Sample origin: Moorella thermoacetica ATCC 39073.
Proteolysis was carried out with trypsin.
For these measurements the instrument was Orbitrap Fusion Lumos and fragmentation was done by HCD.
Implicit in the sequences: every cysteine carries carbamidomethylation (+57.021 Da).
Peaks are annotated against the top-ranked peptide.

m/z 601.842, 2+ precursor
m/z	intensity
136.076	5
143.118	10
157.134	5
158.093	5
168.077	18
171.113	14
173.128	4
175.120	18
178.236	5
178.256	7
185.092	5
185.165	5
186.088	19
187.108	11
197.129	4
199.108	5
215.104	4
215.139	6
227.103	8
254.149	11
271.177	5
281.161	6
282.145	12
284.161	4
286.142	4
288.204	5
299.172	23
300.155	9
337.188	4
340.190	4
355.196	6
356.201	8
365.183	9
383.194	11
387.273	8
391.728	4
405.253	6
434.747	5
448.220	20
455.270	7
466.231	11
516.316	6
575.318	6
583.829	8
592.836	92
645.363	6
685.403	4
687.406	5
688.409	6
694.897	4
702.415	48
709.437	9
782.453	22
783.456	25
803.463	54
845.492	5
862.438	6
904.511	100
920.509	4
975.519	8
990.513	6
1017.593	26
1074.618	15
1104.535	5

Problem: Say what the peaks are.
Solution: 175.120 = y1, 288.204 = y2, 387.273 = y3, 516.316 = y4, 702.415 = y6, 803.463 = y7, 904.511 = y8, 1017.593 = y9, 1074.618 = y10, 186.088 = b2, 299.172 = b3, 168.077 = b2-H2O, 281.161 = b3-H2O, 282.145 = b3-NH3, 383.194 = b4-NH3, 158.093 = a2, 271.177 = a3, 592.836 = precursor-H2O^2, 143.118 = int(GI-CO), 171.113 = int(GI), 187.108 = int(VS), 197.129 = int(IT-H2O), 215.139 = int(IT)

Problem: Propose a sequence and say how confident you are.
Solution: QGITTVSEVLR
Estimated probability: 99%